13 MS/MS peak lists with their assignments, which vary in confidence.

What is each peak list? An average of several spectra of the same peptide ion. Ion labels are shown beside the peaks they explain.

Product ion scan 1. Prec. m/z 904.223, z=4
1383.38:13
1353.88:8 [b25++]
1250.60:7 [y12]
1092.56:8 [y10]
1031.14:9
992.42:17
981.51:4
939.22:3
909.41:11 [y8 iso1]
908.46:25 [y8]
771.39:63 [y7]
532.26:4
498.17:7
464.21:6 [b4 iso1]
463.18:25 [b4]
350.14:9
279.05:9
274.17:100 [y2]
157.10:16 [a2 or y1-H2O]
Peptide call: LADYIAESLLDHLM(+15.99)TIHNLLASALAHPTSPDVR [low, 60%] or none of these [low, 40%]

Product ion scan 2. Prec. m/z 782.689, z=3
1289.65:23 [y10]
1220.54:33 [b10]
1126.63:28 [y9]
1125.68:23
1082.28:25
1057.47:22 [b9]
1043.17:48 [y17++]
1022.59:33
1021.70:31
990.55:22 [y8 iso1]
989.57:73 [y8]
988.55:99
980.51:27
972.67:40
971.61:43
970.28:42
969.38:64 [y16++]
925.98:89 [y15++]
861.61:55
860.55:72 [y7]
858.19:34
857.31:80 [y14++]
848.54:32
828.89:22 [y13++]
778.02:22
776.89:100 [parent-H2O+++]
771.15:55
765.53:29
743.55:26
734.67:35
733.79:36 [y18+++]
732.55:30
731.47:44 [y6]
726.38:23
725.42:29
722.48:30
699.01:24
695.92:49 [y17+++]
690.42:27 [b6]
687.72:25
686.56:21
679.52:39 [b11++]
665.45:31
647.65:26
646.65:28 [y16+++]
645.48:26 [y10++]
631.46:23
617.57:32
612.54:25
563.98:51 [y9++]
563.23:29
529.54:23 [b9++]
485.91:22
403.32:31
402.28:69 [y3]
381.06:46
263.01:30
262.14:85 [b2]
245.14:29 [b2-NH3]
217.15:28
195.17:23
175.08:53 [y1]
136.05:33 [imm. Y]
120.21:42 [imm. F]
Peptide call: FNFSHGTHEYHQ(+0.98)ETLDNLR [moderate, 75%] or FNFSHGTHEYHQETLDN(+0.98)LR [very low, 25%]

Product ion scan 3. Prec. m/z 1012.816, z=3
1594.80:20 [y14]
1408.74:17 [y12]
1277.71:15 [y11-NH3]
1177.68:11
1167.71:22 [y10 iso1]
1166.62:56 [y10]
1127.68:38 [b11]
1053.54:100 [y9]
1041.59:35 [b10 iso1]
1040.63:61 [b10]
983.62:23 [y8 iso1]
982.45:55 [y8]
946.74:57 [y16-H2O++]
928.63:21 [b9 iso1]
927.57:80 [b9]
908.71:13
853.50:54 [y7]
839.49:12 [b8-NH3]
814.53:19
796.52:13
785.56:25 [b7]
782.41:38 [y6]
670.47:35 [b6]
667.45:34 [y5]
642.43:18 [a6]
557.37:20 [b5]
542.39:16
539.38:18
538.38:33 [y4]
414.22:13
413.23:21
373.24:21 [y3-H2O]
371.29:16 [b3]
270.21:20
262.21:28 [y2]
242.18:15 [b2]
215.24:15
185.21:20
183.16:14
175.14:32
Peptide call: KIEDAIDAAISW(+15.99)LDANQLAEADEFEDK [very high, 99%]
Mods: oxidation on W12

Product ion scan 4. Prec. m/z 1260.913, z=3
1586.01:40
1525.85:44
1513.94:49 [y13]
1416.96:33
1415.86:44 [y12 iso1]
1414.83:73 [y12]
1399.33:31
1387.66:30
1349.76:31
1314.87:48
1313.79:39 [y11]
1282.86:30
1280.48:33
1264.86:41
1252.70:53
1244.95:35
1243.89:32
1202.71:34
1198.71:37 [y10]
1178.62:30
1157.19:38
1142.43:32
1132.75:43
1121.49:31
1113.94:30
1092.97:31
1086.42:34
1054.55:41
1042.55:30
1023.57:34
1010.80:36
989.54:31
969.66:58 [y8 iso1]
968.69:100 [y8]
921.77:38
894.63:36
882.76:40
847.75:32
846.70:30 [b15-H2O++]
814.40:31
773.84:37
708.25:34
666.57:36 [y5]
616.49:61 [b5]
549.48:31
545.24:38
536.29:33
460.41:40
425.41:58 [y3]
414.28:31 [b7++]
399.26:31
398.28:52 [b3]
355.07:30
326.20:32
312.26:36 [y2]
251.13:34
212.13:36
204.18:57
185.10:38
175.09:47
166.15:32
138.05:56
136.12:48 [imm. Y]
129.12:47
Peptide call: IHFM(+15.99)APNIYC(+57.02)C(+57.02)GAGTAADTEAVTDMVSSQLQLHR [high, 90%]
Mods: oxidation on M4, carbamidomethylation on C10 and carbamidomethylation on C11

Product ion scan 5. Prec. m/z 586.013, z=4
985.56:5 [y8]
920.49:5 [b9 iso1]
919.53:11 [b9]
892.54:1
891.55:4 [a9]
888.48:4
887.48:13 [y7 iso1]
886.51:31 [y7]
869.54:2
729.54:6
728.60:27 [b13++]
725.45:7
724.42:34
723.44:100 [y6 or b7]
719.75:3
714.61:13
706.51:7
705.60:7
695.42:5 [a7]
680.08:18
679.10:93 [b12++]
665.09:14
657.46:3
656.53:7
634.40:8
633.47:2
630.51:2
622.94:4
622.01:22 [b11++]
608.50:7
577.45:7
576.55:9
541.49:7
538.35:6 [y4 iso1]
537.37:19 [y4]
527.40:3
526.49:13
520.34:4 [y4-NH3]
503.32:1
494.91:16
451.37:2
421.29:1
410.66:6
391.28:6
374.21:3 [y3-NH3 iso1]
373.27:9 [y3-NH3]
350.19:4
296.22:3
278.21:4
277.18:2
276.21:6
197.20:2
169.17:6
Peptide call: GADREGHPVC(+57.02)YNVYGEFQDK [high, 90%]
Mods: carbamidomethylation on C10

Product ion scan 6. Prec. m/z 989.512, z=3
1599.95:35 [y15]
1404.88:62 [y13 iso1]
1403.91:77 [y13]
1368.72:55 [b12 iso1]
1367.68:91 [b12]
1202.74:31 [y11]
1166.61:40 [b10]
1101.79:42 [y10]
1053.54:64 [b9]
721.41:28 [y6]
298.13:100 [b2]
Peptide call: HC(+57.02)PNALVNM(+15.99)ISNPVNSTVPIAAEVFKK [high, 90%]
Mods: carbamidomethylation on C2 and oxidation on M9

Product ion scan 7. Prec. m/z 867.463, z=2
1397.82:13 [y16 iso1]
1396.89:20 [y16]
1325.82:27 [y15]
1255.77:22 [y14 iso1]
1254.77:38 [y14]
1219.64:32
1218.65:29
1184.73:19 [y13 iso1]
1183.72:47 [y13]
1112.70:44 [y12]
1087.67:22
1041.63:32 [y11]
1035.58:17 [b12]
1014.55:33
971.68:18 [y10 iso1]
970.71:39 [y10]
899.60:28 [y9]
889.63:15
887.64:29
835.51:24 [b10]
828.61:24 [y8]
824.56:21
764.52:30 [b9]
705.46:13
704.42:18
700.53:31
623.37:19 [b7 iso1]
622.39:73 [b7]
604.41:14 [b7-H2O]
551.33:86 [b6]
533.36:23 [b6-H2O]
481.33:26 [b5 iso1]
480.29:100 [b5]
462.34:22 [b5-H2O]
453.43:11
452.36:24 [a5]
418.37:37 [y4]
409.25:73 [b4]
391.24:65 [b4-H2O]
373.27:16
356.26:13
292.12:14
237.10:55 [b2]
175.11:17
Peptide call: (+42.01)-GHTAAAAAAAAEPALGLTK [very high, 99%]
Mods: acetylation on the N-terminus

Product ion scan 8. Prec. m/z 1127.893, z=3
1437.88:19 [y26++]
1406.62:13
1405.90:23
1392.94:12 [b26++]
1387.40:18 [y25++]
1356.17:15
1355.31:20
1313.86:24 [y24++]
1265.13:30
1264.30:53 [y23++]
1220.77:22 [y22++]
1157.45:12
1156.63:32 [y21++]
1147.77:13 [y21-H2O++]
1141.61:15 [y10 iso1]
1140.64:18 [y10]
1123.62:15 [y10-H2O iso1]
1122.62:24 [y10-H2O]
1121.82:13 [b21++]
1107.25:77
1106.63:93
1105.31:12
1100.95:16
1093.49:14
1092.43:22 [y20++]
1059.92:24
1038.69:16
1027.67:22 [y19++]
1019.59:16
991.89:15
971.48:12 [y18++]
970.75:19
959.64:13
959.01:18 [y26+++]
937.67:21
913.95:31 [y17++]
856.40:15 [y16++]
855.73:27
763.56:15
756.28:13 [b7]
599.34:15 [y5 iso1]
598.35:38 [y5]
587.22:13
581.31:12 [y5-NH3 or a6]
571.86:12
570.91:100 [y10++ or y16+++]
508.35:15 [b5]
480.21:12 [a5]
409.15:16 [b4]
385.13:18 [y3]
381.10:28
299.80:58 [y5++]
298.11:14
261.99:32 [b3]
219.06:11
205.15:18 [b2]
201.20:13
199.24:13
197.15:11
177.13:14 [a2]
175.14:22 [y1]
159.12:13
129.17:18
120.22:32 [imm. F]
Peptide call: GFGFVTM(+15.99)VSKEELDDAISALDGQELDGRPLR [very high, 99%]
Mods: oxidation on M7

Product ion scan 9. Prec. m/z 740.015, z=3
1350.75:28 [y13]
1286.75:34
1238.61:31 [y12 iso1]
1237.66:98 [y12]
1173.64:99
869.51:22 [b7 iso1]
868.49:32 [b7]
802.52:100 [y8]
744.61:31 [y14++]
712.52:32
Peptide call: IMEIDEHIGC(+57.02)AM(+15.99)SGLIADAR [low, 55%] or none of these [low, 45%]

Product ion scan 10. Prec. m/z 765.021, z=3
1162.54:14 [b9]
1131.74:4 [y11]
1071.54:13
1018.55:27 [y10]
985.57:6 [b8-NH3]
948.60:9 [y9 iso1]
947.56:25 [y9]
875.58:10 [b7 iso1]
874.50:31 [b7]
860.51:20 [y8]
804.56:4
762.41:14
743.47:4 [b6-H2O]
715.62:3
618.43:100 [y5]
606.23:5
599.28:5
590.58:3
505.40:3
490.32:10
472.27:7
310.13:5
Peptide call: HMQSNYIQC(+57.02)IASGGQPPNYK [high, 90%]
Mods: carbamidomethylation on C9

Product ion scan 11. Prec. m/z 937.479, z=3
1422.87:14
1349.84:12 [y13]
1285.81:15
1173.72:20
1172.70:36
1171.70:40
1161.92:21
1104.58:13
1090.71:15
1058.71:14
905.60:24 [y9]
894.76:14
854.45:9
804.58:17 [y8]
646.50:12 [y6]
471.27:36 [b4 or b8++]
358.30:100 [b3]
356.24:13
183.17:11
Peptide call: IMLLPEEDPNATHIM(+15.99)IATGTGVAPFR [low, 60%] or none of these [low, 40%]

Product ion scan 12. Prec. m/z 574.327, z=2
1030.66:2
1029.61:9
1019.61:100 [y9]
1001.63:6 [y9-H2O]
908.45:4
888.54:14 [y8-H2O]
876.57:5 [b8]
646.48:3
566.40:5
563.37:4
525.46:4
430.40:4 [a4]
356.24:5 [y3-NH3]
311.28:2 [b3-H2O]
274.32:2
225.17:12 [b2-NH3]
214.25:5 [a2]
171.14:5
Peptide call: KLSELGFTPR [low, 60%] or none of these [low, 40%]

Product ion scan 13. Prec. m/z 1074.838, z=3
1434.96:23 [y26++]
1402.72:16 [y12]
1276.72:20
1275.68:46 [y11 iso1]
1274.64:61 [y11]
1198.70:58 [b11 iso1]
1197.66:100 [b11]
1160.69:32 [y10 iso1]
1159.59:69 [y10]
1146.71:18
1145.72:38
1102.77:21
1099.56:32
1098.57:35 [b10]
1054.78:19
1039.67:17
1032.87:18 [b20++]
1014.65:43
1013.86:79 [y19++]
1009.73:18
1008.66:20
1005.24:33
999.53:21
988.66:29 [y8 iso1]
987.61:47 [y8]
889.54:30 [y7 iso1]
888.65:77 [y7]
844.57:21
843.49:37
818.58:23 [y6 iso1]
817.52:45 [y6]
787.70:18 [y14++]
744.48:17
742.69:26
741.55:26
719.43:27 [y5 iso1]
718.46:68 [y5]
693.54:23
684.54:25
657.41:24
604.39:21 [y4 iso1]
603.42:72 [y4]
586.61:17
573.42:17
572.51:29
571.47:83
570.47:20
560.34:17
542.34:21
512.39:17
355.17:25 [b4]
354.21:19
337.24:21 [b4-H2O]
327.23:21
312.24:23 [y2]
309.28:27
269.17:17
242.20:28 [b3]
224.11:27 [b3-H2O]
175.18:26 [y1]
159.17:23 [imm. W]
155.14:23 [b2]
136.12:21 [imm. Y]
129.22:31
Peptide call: GPSIWDSFAHVPGNIAGNQN(+0.98)GDVAVDQYHR [very high, 98%]
Mods: deamidation on N20

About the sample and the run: Source species: Zea mays. Ion dissociation was performed by HCD. The fragment scans are low resolution (about ±0.5 m/z).